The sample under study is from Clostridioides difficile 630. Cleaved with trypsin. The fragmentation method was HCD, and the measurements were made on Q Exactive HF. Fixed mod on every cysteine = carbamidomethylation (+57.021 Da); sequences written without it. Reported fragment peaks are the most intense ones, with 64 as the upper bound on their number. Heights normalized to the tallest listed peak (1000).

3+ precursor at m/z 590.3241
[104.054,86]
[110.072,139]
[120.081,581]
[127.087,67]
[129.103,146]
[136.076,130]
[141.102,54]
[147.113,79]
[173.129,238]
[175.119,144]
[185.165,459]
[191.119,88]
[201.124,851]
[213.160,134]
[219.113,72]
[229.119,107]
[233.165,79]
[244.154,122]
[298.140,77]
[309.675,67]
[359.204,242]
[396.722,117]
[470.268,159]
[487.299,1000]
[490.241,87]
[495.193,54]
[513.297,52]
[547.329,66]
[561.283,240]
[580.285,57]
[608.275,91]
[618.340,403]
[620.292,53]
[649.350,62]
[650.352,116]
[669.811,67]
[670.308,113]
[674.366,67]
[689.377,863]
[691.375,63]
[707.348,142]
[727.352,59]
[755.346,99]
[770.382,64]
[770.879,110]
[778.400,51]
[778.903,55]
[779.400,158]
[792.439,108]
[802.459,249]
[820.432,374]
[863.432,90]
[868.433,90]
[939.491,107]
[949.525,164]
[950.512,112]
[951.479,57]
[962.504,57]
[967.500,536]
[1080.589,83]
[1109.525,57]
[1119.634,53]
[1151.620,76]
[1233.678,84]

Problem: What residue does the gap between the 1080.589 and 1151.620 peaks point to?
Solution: The separation is 71.031, consistent with alanine (A) at residue mass 71.037.

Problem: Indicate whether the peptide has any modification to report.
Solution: No, none.

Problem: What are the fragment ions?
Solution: y1 (147.113) | y4 (487.299) | y4^2 (244.154) | y5 (618.340) | y5^2 (309.675) | y6 (689.377) | y7 (802.459) | y8 (949.525) | y10 (1119.634) | y11 (1233.678) | y14^2 (778.903) | b2 (213.160) | b7 (707.348) | b8 (820.432) | b9 (967.500) | b10 (1080.589) | b11 (1151.620) | y1-H2O (129.103) | y4-NH3 (470.268) | a2 (185.165) | a8 (792.439) | immonium M (104.054) | immonium H (110.072) | immonium F (120.081)

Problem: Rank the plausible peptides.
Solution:
1. VIEGHNGLFIAMPSRK, firm, 99%

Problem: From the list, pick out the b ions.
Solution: b2, b7, b8, b9, b10 and b11.